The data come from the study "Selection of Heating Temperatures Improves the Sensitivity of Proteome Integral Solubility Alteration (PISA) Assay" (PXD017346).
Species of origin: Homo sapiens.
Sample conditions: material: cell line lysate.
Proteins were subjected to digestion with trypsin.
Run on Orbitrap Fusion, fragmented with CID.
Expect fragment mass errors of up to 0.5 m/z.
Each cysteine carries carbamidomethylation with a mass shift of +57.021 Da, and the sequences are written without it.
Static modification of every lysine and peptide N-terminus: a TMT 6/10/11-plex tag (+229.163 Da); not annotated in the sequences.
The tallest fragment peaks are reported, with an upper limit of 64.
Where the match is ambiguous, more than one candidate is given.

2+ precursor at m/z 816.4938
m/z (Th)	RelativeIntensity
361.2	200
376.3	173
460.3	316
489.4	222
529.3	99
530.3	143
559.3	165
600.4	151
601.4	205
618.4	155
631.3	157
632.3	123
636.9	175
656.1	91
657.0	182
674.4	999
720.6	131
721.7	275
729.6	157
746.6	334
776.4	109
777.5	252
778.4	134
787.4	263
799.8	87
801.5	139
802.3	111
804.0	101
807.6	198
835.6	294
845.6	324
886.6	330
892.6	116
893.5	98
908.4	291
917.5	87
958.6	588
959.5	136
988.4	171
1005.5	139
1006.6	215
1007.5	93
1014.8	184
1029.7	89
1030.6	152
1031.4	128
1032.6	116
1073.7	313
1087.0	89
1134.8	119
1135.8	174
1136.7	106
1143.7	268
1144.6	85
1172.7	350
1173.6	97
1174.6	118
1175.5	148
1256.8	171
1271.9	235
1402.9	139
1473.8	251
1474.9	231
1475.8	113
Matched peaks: 376.3 -> y1, 489.4 -> y2, 618.4 -> y3, 746.6 -> y4, 845.6 -> y5, 958.6 -> y6, 1073.7 -> y7, 1172.7 -> y8, 1271.9 -> y9, 361.2 -> b1, 460.3 -> b2, 559.3 -> b3, 674.4 -> b4, 787.4 -> b5, 886.6 -> b6, 1014.8 -> b7, 1143.7 -> b8, 1256.8 -> b9, 601.4 -> y3-NH3, 807.6 -> p-H2O^2, 959.5 -> y6+i, 1144.6 -> b8+i, 1173.6 -> y8+i
Best match: MVVDIVQELK
ID confidence: secure
Also possible: n/a
Modified residues: only the fixed ones; Elemental formula: C68[13C]8H132N14[15N]2O20S; Calculated mass: 1630.9734 Da; Bond coverage: 9 of 9; Protein's organism: Homo sapiens; Precursor neutral mass: 1630.973 Da; Cleavage: one end was not made by the enzyme; Order taken from the database: none